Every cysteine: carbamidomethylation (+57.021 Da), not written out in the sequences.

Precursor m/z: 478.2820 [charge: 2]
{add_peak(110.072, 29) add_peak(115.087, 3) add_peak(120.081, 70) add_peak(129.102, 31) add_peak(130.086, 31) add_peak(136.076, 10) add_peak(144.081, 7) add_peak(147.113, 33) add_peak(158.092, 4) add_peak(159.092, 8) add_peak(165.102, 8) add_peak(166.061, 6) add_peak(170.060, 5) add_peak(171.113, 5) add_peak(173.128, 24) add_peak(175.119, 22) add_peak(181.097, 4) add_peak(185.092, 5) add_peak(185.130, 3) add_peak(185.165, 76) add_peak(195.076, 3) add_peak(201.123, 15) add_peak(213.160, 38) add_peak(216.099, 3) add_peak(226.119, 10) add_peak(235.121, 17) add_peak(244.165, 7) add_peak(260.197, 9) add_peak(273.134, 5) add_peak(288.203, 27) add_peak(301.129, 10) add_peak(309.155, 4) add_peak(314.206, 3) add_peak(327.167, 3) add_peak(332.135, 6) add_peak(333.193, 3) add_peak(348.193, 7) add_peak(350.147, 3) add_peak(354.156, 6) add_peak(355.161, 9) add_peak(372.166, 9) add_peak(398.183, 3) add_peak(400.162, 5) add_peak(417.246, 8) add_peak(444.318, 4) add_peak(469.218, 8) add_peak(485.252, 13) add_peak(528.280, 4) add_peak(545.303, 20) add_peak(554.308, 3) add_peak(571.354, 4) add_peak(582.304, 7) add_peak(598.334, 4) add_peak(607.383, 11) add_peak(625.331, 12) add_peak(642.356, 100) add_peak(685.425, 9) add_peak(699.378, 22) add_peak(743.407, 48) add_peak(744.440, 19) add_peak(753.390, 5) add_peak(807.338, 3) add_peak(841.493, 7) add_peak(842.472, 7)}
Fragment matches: y1 +R = 175.119 | y2 +I = 288.203 | y3 +E = 417.246 | y4 +Q = 545.303 | y5 +P = 642.356 | y6 +T = 743.407 | y7 +V = 842.472 | b2 +LV = 213.160 | b3 +T = 314.206 | y1-NH3 = 158.092 | y4-NH3 = 528.280 | y5-NH3 = 625.331 | a2 = 185.165 | internal VT-CO = 173.128 | internal VT = 201.123 | internal PQ = 226.119 | internal TPQ-H2O = 309.155 | internal TPQ = 327.167 | internal PQE = 355.161
Sequences that fit: {"LVTPQEIR": 0.99}
PTMs: none
Elemental formula: C42H74N12O13
Bonds covered: 7 of 7
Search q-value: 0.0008
Stretches of unproven order: none

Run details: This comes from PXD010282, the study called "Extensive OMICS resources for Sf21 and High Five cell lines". The study covers Spodoptera frugiperda and Trichoplusia ni. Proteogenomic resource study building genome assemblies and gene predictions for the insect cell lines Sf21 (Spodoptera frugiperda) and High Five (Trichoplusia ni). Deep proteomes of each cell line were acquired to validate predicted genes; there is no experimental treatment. Protease used: trypsin. Multiply charged fragments may be listed at their singly charged m/z, since the data were charge-deconvoluted.